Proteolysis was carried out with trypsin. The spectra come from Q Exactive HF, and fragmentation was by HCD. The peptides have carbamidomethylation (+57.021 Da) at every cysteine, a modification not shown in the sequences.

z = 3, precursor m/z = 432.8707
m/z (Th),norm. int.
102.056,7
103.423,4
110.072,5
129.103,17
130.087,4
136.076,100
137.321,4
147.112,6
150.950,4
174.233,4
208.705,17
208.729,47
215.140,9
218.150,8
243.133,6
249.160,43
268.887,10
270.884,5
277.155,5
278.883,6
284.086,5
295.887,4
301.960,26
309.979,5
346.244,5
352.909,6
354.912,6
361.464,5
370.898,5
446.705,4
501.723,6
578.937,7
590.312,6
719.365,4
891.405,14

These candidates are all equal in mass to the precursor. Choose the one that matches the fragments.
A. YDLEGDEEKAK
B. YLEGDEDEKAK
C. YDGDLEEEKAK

Result: B, YLEGDEDEKAK. A count of matched b and y ions gives 4 for A, 7 for B and 3 for C.

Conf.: almost certain
Fragment annotation: y1 = 147.11 | y2 = 218.15 | y3 = 346.24 | y5 = 590.31 | y6 = 719.37 | y8 = 891.41 | b2 = 277.16 | y1-H2O = 129.10 | y1-NH3 = 130.09 | y9-H2O^2 = 501.72 | a2 = 249.16 | LE-CO internal = 215.14 | LE internal = 243.13 | immonium E = 102.06 | immonium Y = 136.08